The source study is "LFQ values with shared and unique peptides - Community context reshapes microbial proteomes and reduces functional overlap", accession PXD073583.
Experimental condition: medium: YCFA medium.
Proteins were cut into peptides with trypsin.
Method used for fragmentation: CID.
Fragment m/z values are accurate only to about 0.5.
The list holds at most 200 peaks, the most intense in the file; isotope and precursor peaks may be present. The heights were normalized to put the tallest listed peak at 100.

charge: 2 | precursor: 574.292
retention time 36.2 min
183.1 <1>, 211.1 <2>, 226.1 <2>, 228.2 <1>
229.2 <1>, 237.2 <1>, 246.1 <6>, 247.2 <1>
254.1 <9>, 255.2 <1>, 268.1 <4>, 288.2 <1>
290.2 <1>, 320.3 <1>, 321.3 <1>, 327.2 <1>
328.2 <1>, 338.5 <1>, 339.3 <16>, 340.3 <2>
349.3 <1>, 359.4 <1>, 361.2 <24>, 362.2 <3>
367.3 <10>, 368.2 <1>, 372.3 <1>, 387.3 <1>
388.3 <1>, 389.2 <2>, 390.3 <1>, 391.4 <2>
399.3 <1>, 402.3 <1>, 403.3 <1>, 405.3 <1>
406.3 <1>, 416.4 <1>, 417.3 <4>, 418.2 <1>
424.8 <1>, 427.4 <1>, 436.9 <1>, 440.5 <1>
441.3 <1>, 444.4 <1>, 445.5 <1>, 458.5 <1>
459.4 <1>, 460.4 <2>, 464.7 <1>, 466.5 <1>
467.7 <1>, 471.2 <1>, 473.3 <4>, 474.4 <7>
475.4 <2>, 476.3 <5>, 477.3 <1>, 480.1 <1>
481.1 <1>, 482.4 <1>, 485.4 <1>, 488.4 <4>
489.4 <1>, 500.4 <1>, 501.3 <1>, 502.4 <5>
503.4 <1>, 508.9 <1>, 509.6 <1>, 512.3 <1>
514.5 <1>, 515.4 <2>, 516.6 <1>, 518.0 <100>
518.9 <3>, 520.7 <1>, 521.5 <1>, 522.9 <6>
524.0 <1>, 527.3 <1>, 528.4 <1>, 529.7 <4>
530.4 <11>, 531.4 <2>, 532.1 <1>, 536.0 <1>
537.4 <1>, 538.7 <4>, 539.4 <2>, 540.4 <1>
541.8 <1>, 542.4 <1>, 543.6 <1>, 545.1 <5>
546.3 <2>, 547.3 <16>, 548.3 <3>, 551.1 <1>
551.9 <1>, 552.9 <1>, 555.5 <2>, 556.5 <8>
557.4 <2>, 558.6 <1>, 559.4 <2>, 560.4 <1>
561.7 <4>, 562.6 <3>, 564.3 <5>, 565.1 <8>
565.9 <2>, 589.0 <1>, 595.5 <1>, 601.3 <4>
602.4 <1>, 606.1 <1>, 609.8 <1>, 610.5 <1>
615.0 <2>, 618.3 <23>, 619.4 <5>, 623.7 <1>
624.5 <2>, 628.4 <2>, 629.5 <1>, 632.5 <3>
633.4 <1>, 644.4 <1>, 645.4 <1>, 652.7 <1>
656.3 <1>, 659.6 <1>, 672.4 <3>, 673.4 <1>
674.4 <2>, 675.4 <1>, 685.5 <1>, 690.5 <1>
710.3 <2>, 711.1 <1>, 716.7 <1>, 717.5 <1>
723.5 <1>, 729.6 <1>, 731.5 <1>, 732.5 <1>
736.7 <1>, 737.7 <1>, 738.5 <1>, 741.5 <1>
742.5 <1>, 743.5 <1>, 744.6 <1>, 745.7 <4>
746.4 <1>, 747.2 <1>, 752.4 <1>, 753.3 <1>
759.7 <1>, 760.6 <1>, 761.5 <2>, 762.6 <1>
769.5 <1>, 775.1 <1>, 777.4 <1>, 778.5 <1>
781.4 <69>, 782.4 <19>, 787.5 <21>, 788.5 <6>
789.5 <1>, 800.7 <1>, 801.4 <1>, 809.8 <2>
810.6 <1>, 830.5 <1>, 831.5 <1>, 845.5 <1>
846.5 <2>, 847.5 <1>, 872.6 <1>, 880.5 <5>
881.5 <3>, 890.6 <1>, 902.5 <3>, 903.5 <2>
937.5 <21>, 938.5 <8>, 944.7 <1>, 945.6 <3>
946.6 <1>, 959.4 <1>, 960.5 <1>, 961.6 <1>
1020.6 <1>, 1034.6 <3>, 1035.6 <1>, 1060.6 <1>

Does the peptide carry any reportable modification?
No, there is none to report.

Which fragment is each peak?
y2 (246.1), y3 (361.2), y4 (476.3), y5 (547.3), y6 (618.3), y7 (781.4), y8 (880.5), y9 (937.5), y10 (1034.6), y10^2+ (518.0), b3 (268.1), b4 (367.3), b5 (530.4), b7 (672.4), b8 (787.5), b9 (902.5), a4 (339.3), a5 (502.4), y3 M+1 (362.2), b4 M+1 (368.2), y4 M+1 (477.3), b5 M+1 (531.4), y5 M+1 (548.3), y6 M+1 (619.4), b7 M+1 (673.4), y7 M+1 (782.4), b8 M+1 (788.5), y8 M+1 (881.5), b9 M+1 (903.5), y9 M+1 (938.5), y10 M+1 (1035.6)

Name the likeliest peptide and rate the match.
LPGVYAADDRA
ID confidence: 99%

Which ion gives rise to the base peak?
At m/z 518.0 the ion is y10^2+, which denotes the last 10 residues (PGVYAADDRA), charge 2+.

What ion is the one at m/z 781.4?
The ion y7 accounts for m/z 781.4: the last 7 residues (YAADDRA), charge 1+.

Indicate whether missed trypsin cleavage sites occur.
The sequence shows 1: after R10.